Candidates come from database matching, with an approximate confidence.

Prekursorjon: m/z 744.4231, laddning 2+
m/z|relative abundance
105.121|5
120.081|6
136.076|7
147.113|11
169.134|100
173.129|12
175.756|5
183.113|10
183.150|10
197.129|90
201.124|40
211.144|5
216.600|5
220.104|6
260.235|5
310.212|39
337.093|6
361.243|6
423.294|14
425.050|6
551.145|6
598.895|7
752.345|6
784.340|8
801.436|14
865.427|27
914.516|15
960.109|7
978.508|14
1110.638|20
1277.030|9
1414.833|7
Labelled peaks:
mz,ion
147.113,y1 +K
361.243,y3 +TL
752.345,y6 +M[+15.9949]DE
865.427,y7 +L
978.508,y8 +I
201.124,b2 +IS
801.436,y7-CH4SO
914.516,y8-CH4SO
1110.638,y10-CH4SO
183.113,b2-H2O
173.129,a2
310.212,int LPV
423.294,int LPVI
Proposed peptides: {"ISLPVILM[+15.9949]DETLK": "almost certain"}
Precursor mass error: -0.0 ppm
Matched intensity: 43%
Cleavages seen: 6 of 12
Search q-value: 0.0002
Order not shown by the fragments: I1-S2, L3-V5, M8-E10, T11-L12

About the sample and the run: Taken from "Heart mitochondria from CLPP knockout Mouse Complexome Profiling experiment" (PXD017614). Sampled organism(s): Mus musculus. Experimental condition: material: heart mitochondria; extract: digitonin, BN-PAGE gel slices. Cleaved with trypsin. Recorded on Q Exactive. Peaks come from MaxQuant's processed lists, in which most multiply charged fragments are given as 1+.